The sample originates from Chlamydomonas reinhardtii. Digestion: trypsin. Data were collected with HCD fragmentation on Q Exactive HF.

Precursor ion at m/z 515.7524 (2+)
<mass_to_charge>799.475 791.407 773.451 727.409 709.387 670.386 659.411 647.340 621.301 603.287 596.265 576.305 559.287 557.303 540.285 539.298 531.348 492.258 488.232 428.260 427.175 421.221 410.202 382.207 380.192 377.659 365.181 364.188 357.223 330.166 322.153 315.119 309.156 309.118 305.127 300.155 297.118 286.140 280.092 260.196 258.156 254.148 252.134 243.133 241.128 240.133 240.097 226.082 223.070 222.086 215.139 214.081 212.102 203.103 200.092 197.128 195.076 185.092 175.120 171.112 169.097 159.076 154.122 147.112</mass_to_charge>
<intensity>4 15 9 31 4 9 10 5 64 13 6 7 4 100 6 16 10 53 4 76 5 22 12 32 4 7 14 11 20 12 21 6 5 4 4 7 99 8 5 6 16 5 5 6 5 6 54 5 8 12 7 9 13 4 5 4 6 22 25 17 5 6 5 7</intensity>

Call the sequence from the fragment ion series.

The uncharged mass of the precursor at m/z 515.7524 (2+) is 1029.490 Da.

y ions read from the C-terminal end; the starting point is water plus a proton (19.018):
y1 175.120: +156.102 = R
y2 322.153: +147.033 = M(+15.99)
y3 421.221: +99.068 = V
y4 492.258: +71.037 = A
y5 621.301: +129.043 = E
y7 791.407: +170.106 = a gap, perhaps A + V, or G + L/I
Remainder from the last y ion to MH+: 239.09 = an unread stretch

b fragments, read from the N-terminus, starting with one proton (1.007):
b ion 240.097: +239.090 = an unread stretch
b ion 297.118: +57.021 = G
b ion 410.202: +113.084 = L/I

Partial sequence: [239.090 Da]GLEAVM[Oxidation]R. L is written for L/I.

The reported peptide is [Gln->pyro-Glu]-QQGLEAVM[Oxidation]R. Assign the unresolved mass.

[Gln->pyro-Glu]-QQ accounts for the 239.090 gap (calc. 239.091).
Its calculated mass is 1029.491 Da, and the precursor gives 1029.490.

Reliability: firm, 99%
Ions assigned:
171.112	internal GL
175.120	y1
212.102	a2
215.139	internal LE-CO
222.086	b2-H2O
223.070	b2-NH3
240.097	b2
243.133	internal LE
258.156	y2-CH4SO
280.092	b3-NH3
297.118	b3
300.155	internal GLE
305.127	y2-NH3
322.153	y2
357.223	y3-CH4SO
382.207	a4
410.202	b4
421.221	y3
428.260	y4-CH4SO
492.258	y4
557.303	y5-CH4SO
603.287	y5-H2O
621.301	y5
670.386	y6-CH4SO
727.409	y7-CH4SO
791.407	y7